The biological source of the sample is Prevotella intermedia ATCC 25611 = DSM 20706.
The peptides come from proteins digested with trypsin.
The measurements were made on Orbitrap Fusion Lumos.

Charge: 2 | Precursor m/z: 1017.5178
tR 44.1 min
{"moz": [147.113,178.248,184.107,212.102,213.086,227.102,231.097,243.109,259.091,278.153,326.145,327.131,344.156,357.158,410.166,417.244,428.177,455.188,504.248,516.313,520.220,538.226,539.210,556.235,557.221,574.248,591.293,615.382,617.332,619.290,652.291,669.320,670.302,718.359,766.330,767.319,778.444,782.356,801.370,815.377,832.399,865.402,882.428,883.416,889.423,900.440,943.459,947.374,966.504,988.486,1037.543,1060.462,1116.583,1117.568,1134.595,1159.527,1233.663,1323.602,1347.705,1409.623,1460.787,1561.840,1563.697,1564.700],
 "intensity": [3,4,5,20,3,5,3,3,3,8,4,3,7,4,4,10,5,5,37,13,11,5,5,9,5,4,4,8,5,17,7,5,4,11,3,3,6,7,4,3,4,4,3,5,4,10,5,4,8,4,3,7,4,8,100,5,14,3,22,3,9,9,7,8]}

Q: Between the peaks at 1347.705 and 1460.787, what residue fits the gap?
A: Delta = 113.082; match: leucine or isoleucine (L/I) (residue mass 113.084).

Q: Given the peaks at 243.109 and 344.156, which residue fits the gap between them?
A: The interval measures 101.047 and matches threonine (T), residue mass 101.048.

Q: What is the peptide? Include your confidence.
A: AGNTETINVPAGMYVVNGVK
Assignment confidence: 99%

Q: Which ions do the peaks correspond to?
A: 1134.595 y11 | 1347.705 y13 | 619.290 int(PAGMYV) | 1233.663 y12 | 516.313 y5 | 520.220 int(PAGMY) | 900.440 b9 | 417.244 y4 | 1460.787 y14 | 556.235 b6-H2O | 1561.840 y15 | 1117.568 y11-NH3 | 966.504 y9 | 615.382 y6 | 344.156 b4 | 778.444 y7 | 617.332 y12++ | 557.221 b6-NH3 | 669.320 b7-H2O | 455.188 b5-H2O | 883.416 b9-NH3 | 326.145 b4-H2O | 670.302 b7-NH3 | 357.158 int(PAGM) | 574.248 b6 | 801.370 b8 | 213.086 int(TE-H2O) | 243.109 b3 | 231.097 int(TE) | 327.131 b4-NH3 | 147.113 y1 | 1037.543 y10 | 882.428 b9-H2O
Probably mixed in: EEPNPGSYSEYYIPEMK (2+), giving 259.091 b2 | 278.153 y2 | 504.248 y4 | 943.459 y7 | 1159.527 y9 | 1409.623 y11 | 1563.697 y13